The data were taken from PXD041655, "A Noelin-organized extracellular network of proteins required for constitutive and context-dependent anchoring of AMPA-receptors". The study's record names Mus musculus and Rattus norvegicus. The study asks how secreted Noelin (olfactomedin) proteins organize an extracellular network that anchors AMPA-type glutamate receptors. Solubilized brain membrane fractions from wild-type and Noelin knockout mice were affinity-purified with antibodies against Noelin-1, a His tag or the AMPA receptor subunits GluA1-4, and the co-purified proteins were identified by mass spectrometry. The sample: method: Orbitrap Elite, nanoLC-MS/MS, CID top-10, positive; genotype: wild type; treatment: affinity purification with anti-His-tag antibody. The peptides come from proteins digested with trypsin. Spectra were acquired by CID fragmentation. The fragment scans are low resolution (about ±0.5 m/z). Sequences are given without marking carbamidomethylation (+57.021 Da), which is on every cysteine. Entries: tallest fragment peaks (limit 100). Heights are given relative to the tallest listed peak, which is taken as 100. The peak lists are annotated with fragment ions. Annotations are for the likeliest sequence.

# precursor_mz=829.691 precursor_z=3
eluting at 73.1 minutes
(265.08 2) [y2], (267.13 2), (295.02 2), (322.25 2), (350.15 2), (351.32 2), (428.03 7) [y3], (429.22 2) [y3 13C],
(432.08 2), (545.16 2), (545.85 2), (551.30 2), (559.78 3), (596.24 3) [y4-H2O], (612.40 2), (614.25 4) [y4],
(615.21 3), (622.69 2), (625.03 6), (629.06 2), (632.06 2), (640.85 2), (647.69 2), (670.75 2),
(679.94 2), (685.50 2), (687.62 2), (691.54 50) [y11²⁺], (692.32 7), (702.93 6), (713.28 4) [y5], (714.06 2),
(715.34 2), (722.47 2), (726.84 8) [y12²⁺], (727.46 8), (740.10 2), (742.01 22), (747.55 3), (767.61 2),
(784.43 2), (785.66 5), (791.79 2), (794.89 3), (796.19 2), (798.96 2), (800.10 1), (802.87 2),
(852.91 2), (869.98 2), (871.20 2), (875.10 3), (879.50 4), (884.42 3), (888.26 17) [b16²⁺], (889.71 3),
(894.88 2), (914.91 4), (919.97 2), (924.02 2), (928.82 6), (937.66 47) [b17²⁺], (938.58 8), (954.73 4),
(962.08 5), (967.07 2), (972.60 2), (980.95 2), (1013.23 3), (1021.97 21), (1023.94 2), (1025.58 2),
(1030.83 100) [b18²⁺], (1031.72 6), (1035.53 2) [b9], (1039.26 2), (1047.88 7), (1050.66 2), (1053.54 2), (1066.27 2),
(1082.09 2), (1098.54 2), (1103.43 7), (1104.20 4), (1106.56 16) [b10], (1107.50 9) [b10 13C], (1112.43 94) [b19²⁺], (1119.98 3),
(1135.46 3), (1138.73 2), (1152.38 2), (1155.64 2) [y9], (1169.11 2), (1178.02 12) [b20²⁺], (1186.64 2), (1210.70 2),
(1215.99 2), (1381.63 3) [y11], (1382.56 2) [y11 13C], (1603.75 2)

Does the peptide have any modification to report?
No modification to report.

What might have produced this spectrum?
FGSWMTDPLAPEGDNRVWYMD, 99%